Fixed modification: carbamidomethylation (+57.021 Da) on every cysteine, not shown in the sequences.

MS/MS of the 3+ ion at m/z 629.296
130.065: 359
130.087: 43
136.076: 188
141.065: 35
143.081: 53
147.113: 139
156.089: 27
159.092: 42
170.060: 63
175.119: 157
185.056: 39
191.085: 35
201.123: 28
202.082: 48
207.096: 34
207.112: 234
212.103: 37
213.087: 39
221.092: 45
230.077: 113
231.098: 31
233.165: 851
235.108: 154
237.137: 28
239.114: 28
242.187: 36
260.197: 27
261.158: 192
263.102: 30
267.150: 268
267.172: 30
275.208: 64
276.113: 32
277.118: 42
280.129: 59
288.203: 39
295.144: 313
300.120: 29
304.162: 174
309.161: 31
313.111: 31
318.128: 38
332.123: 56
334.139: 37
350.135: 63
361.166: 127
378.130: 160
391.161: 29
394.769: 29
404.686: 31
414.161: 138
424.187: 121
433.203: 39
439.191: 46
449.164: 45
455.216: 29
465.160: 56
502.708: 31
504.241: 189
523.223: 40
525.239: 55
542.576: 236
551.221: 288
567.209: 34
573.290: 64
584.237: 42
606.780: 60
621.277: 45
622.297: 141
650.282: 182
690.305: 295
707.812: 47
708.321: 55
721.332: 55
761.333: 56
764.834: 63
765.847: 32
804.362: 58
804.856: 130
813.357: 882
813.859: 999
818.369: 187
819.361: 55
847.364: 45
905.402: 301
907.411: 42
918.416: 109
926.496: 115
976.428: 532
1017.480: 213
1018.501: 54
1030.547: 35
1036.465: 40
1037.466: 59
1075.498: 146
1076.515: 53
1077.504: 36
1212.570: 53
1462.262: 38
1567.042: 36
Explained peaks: y1 175.12, y2 304.16, y3 433.20, y4 504.24, y6 690.31, y7 761.33, y8 818.37, y9 905.40, y10 976.43, y11 1075.50, y12 1212.57, y12^2 606.78, y14^2 707.81, y15^2 764.83, y16^2 813.36, y16^3 542.58, b2 261.16, y16-18^2 804.36, y16-17^2 804.86, b17-18^2 847.36, a2 233.17, int PNSN(deam) 414.16, int SN(deam)HV 439.19, int PNSN(deam)H 551.22, y16^2+i 813.86
Hits:
1. FLPNSN(deam)HVASGAGEAEER, 95%
Mods: deamidation on N6
Matched intensity: 54%
Protein: Protein PML (PML, P29590)
Residues: 538-555
Protein's organism: Homo sapiens
Observed mass: 1884.866 Da
Residues the ladder does not order: F1-L2, S5-N6, G13-E14

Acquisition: Source species: Homo sapiens. The sample: material: peripheral blood mononuclear cell nuclear extract; treatment: none (nuclear proteome); extract: nuclear extract, FASP digest; method: label-free, SAX fractionation; fraction: SAX pH 6. MS2 fragmentation method: HCD.